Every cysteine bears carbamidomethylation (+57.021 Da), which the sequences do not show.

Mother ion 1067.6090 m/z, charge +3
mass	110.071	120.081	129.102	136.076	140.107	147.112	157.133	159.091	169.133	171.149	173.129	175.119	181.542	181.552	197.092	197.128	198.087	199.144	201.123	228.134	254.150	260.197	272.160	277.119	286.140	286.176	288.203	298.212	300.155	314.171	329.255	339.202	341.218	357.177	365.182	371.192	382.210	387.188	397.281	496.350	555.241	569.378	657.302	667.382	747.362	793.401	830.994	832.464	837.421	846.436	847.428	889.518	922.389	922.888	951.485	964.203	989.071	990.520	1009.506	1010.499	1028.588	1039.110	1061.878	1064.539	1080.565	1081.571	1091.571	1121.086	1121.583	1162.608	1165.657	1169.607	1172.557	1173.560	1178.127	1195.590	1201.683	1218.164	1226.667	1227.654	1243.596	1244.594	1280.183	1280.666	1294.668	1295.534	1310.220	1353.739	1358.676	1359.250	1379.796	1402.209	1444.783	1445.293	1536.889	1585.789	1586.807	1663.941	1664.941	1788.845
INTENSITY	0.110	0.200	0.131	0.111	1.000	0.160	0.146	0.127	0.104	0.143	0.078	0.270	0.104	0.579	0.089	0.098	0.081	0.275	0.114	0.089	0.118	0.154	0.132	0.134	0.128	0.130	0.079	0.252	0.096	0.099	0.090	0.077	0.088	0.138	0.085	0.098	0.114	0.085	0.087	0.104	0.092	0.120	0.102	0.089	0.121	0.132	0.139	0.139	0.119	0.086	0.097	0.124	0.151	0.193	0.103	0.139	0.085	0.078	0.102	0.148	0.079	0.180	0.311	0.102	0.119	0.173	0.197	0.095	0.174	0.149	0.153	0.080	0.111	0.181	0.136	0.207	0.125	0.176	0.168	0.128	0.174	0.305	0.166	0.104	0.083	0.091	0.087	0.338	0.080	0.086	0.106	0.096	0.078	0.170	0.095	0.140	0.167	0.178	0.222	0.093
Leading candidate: VVLK[+56.0262]SK[+56.0262]DDQVTVIGAGVTLHEALAAAELLK, toss-up, 40%; else anything else, toss-up, 60%
Peak identities: 110.071: imm(H); 129.102: y1-H2O; 147.112: y1; 171.149: a2; 199.144: b2; 260.197: y2; 496.350: b4; 832.464: y17^2+; 989.071: y20^2+; 1028.588: y10; 1165.657: y11; 1379.796: y13; 1445.293: y27^2+; 1663.941: y17; 1664.941: y17 isotope

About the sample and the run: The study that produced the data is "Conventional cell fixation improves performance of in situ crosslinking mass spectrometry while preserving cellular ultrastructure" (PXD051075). The study covers Escherichia coli and Homo sapiens. Sample details: strain: A549; material: cells; treatment: 4% formaldehyde fixation; dose: 1 mM labeling reagent; time: 30 min labeling; medium: Ham's F-12K with 10% FBS. Digestion protease: trypsin. Mass spectrometer: Orbitrap Eclipse. Fragmentation method: HCD.